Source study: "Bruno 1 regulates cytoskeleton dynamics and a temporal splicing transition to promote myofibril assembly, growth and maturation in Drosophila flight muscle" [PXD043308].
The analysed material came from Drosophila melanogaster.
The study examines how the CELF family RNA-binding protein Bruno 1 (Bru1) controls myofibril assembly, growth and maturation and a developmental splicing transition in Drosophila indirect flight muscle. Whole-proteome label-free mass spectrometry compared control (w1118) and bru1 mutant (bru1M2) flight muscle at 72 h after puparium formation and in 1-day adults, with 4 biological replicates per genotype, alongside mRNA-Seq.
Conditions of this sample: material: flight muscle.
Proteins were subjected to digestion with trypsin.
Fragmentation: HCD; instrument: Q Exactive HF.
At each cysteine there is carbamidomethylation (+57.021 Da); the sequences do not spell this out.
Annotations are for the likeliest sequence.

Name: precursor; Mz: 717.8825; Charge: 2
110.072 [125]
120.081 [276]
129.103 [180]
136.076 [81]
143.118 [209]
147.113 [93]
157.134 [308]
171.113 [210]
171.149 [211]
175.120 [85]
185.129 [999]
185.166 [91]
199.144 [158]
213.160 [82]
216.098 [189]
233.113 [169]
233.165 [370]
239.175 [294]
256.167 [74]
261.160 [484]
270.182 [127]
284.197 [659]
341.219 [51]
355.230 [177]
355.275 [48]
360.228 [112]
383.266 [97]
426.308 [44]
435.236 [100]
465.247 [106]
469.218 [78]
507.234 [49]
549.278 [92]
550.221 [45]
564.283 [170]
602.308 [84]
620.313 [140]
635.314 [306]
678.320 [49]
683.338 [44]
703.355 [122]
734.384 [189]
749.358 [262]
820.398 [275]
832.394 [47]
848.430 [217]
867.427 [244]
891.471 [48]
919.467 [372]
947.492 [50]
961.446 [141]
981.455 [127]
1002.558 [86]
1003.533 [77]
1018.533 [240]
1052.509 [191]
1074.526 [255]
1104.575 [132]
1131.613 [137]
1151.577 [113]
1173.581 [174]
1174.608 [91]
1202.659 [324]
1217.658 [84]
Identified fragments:
mz,ion
110.072,immonium H
157.134,a2
185.129,b2
233.113,y2
270.182,int(AVV)
284.197,b3
341.219,int(AVVA)
383.266,b4
435.236,int(PSHL)
564.283,int(PSHLE)
635.314,int(PSHLEA)
683.338,y6
867.427,y8
981.455,y9
1002.558,b10
1052.509,y10
1131.613,b11
1151.577,y11
1202.659,b12
Candidate: LAVVANPSHLEAVD
Match confidence: confident, 99%
Theoretical neutral mass: 1433.7514 Da; Explained intensity: 39%; Bond coverage: 9 of 13; Taxon: Drosophila melanogaster; Measured neutral mass: 1433.750 Da; Peptide ends: one end was not made by the enzyme; Order taken from the database: L1-A2, P7-S8, H9-L10, V13-D14